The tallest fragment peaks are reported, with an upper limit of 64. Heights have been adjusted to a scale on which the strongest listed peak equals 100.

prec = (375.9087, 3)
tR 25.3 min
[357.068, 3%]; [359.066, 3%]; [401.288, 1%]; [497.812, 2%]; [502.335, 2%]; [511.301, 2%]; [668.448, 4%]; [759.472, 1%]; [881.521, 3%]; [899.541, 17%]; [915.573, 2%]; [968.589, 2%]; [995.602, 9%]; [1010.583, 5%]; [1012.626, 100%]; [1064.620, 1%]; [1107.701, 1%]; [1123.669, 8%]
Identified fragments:
  401.288 y3 +LRL
  502.335 y4 +T
  759.472 y6 +EK
  915.573 y7 +R
  1012.626 y8 +P
  497.812 b8(2+)
  995.602 y8-NH3
  511.301 internal PREK
Candidate sequences:
- IPREKTLRL (very high)
Modifications: none; Bonds covered: 6 of 8; Observed mass: 1124.704 Da

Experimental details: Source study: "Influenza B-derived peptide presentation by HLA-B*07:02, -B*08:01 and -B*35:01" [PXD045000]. Sample from Homo sapiens. Conditions of this sample: strain: C1R.B*07:02; material: B-lymphoblastoid cells; genotype: transfected with HLA-B*07:02; treatment: uninfected; extract: HLA class I peptides immunopurified with W6/32 antibody; fraction: pool 6. There was no protease digestion in this experiment. Measurements were performed with Q Exactive as the instrument.